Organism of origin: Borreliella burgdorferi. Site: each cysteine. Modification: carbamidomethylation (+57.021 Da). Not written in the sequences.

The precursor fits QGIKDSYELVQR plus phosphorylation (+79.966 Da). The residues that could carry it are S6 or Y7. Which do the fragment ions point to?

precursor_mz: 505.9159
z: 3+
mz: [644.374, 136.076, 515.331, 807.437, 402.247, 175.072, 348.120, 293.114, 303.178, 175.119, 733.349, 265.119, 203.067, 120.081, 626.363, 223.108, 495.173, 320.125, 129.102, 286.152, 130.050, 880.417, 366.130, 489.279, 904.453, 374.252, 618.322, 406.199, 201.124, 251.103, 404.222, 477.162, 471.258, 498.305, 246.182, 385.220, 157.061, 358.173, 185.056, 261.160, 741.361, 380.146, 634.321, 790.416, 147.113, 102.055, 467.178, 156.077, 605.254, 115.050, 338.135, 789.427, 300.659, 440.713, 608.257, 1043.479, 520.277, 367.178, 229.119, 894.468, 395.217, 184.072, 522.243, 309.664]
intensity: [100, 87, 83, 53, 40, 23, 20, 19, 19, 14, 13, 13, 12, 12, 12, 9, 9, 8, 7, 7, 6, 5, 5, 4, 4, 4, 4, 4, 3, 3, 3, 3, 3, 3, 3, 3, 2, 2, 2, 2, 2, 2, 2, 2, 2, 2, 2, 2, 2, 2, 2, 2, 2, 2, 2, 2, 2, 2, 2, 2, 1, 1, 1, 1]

S6 carries the modification: QGIKDS[Phospho]YELVQR. Looking at y6^2+ at 404.222 and y6 at 807.437, the match is with S6, not with Y7.

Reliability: 0.98
Peak assignments:
* 175.119 = y1
* 303.178 = y2
* 402.247 = y3
* 515.331 = y4
* 644.374 = y5
* 807.437 = y6
* 404.222 = y6^2+
* 286.152 = y2-17
* 385.220 = y3-17
* 498.305 = y4-17
* 626.363 = y5-18
* 789.427 = y6-18
* 790.416 = y6-17
* 395.217 = y6-18^2+
* 265.119 = internal YE-28
* 293.114 = internal YE
* 406.199 = internal YEL
* 102.055 = immonium E
* 136.076 = immonium Y